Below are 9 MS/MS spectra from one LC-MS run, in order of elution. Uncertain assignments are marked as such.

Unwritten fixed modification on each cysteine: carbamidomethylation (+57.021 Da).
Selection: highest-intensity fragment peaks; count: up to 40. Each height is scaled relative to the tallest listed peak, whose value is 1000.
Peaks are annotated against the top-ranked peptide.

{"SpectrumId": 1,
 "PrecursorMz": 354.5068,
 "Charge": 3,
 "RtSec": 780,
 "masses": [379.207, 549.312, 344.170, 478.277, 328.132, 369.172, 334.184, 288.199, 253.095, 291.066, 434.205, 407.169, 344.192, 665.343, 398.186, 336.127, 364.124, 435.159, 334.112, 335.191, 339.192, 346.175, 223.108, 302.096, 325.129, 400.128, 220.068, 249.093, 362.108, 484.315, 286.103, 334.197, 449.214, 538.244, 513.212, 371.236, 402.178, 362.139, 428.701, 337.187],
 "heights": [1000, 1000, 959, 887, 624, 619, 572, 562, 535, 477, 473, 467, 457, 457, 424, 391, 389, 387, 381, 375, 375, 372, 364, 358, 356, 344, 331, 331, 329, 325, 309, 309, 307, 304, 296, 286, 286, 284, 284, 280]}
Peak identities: 379.207 y3 +GFR; 478.277 y4 +V; 549.312 y5 +A; 398.186 b3 +LM(ox)H; 513.212 b4 +D; 449.214 b4-CH4SO; 400.128 int(M(ox)HD)
Sequence: LM(ox)HDAVGFR - fairly confident, 95%
Mods: oxidation on M2; Elemental formula: C46H72N14O13S; Theoretical neutral mass: 1060.5124 Da; Bond coverage: 4 of 8; Organism: Mus musculus

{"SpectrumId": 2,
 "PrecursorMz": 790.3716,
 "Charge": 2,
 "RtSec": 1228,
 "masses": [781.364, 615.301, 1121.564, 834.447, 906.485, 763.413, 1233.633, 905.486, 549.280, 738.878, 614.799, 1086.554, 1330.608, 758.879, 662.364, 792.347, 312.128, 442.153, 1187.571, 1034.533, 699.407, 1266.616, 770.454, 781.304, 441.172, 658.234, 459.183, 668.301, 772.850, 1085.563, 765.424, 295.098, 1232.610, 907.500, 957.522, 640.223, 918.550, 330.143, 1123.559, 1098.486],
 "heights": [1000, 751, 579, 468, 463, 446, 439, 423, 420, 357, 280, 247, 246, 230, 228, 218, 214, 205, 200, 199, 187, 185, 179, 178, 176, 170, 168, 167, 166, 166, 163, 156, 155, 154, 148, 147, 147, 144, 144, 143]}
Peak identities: 549.280 y5; 662.364 y6 +L; 763.413 y7 +T; 834.447 y8 +A; 905.486 y9 +A; 1034.533 y10 +E; 1121.564 y11 +S; 330.143 b4; 459.183 b5 +E; 770.454 y8-CH4SO; 1232.610 y12-H2O; 312.128 b4-H2O; 441.172 b5-H2O; 442.153 b5-NH3; 658.234 b7-NH3; 1330.608 b14-H2O; 781.364 parent-H2O²⁺; 906.485 y9 iso1
Sequence: QGGSESEAATLAM(ox)VGR - confident, 99%
Mods: oxidation on M13; Elemental formula: C62H106N20O26S; Theoretical neutral mass: 1578.7308 Da; Bond coverage: 8 of 15; Organism: Mus musculus

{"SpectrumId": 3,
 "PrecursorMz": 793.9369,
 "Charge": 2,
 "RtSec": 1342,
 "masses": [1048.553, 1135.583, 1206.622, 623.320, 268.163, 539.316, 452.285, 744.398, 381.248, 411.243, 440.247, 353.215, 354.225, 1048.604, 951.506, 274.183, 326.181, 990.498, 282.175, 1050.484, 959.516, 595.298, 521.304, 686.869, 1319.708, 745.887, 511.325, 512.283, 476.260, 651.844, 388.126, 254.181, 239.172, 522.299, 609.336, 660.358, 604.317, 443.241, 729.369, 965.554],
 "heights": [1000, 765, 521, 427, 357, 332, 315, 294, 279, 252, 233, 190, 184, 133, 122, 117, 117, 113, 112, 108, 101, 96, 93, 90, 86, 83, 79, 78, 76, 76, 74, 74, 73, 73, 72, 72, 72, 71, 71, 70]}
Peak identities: 274.183 y2 +VR; 411.243 y3 +H; 623.320 y5 +PD; 951.506 y9; 476.260 y9²⁺; 1048.553 y10 +P; 1135.583 y11 +S; 1206.622 y12 +A; 1319.708 y13 +L; 660.358 y13²⁺; 744.398 y15²⁺ +PA; 268.163 b3 +VPA; 381.248 b4 +L; 452.285 b5 +A; 539.316 b6 +S; 595.298 y12-NH3²⁺; 651.844 y13-NH3²⁺; 686.869 y14-H2O²⁺; 521.304 b6-H2O; 511.325 a6; 353.215 int(PALA); 440.247 int(PALAS)
Sequence: VPALASPAGSLPDHVR - confident, 99%
Mods: none; Elemental formula: C70H115N21O21; Theoretical neutral mass: 1585.8576 Da; Bond coverage: 9 of 15; Organism: Mus musculus

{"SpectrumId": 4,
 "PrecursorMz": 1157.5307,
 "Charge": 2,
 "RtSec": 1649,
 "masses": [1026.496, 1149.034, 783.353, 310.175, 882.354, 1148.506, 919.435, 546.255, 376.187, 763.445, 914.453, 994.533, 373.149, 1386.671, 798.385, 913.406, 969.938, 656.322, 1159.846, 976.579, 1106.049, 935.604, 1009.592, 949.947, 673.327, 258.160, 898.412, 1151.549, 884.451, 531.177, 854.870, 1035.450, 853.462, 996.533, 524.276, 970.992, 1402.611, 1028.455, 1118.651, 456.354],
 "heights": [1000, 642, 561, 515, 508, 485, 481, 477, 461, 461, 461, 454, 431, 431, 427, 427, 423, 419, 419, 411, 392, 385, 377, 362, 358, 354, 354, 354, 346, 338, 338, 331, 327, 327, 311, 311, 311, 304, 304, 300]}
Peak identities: 310.175 y2 +YK; 524.276 y4 +DV; 783.353 y7 +GSD; 1028.455 y10 +SSA; 969.938 y18²⁺; 376.187 b3 +IDF; 798.385 b7; 913.406 b8 +D; 1026.496 b9 +I; 1148.506 parent-H2O²⁺; 1149.034 parent-NH3²⁺
Sequence: IDFVAHDDIPYSSAGSDDVYK - fairly confident, 90%
Mods: none; Elemental formula: C103H148N24O37; Theoretical neutral mass: 2313.0437 Da; Bond coverage: 8 of 20

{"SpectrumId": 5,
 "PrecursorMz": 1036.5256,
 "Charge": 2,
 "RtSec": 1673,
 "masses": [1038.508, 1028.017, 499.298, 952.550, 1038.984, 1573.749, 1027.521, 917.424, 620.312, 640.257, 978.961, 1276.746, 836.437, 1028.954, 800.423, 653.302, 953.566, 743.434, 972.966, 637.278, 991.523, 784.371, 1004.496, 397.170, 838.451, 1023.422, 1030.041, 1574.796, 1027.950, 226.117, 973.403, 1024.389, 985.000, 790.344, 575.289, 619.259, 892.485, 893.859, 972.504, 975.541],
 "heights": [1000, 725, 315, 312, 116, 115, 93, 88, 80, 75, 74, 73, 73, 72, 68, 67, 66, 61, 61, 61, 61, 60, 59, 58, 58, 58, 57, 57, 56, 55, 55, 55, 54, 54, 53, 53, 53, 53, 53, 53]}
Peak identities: 499.298 y4; 952.550 y8; 1276.746 y12; 892.485 y16²⁺; 972.504 y17²⁺ +C; 1573.749 b14; 619.259 b5-NH3; 1027.521 parent-H2O²⁺; 1028.017 parent-NH3²⁺
Sequence: QCLSFCPAGVPIKDPNIR - fairly confident, 90%
Mods: only the fixed ones; Elemental formula: C90H146N26O26S2; Theoretical neutral mass: 2071.0343 Da; Bond coverage: 5 of 17; Organism: Mus musculus

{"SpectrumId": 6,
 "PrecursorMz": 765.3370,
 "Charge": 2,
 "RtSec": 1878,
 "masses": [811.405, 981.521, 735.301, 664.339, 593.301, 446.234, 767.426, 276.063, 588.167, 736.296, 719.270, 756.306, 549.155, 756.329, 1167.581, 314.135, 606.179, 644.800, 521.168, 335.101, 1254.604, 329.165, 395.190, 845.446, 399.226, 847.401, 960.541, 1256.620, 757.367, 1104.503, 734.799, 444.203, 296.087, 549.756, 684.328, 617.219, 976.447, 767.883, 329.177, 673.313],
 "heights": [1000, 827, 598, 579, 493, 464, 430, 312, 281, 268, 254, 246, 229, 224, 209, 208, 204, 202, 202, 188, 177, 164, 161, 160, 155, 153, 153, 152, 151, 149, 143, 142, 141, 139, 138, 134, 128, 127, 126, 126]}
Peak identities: 446.234 y4; 593.301 y5 +F; 664.339 y6 +A; 811.405 y7 +F; 1167.581 y11; 1254.604 y12 +S; 276.063 b2 +CD; 549.155 b5 +SGE; 606.179 b6 +G; 719.270 b7 +L; 588.167 b6-H2O; 335.101 a3; 756.329 parent-H2O²⁺
Sequence: CDSGEGLFAFSSPR - confident, 99%
Mods: only the fixed ones; Elemental formula: C65H96N18O23S; Theoretical neutral mass: 1528.6616 Da; Bond coverage: 8 of 13; Organism: Mus musculus

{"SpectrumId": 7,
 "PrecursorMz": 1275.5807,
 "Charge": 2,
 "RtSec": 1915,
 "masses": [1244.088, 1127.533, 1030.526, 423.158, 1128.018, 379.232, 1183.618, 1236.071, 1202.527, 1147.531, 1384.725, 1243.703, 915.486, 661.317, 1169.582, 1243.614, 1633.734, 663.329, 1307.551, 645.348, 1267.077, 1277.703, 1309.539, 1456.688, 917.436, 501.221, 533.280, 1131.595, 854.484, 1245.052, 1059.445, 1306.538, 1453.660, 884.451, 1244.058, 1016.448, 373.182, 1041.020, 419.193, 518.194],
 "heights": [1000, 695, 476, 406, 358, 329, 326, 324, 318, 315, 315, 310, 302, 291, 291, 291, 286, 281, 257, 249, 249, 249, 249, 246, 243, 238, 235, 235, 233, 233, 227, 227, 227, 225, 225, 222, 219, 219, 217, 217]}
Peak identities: 501.221 y4; 1306.538 y11; 1633.734 y14 +LVD; 661.317 b6; 917.436 b8 +QQ; 1030.526 b9 +L; 1202.527 b21²⁺; 1267.077 parent-NH3²⁺; 1307.551 y11 iso1
Sequence: M(ox)LSLAEQQLVDCAQAFNNHGCK - fairly confident, 90%
Mods: oxidation on M1; Elemental formula: C105H168N32O36S3; Theoretical neutral mass: 2549.1461 Da; Bond coverage: 6 of 21; Organism: Mus musculus

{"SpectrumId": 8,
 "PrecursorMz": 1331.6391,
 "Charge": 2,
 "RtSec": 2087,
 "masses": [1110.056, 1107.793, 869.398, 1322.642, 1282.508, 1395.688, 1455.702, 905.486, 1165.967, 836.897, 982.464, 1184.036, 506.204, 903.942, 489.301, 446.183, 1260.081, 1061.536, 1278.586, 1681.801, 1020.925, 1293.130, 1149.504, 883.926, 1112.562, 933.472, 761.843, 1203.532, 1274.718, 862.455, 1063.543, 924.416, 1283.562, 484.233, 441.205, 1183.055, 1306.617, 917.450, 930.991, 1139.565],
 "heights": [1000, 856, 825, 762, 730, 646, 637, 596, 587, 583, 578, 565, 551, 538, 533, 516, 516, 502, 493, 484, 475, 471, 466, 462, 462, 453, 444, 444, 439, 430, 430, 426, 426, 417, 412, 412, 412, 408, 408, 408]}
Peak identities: 489.301 y4; 1061.536 y9; 1110.056 y19²⁺; 869.398 b9; 1322.642 parent-H2O²⁺
Sequence: GEGEAPQSLLTM(ox)EEIQSVEETQIK - tentative, 60%

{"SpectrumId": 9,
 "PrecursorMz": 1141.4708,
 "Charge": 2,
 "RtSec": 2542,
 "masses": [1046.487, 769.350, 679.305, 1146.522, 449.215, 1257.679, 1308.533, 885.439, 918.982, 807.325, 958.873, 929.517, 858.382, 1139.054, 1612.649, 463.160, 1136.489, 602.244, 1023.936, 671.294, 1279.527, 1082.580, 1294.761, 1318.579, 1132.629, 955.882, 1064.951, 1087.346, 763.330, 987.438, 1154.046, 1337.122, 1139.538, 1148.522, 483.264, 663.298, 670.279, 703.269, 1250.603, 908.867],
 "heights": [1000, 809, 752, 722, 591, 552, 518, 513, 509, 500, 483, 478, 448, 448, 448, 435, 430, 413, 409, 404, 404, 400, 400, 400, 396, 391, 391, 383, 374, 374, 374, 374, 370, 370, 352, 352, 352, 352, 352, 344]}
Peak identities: 670.279 y5; 769.350 y6 +V; 958.873 y15²⁺; 1612.649 b13; 449.215 b4-H2O; 679.305 b6-H2O
Sequence: FAFTTEDYDM(ox)FEVCFESK - tentative, 60%

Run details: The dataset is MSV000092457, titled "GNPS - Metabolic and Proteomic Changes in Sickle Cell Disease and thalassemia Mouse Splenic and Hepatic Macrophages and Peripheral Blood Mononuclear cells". organism=Mus musculus. enzyme=trypsin. Mass spectrometer: timsTOF Pro 2.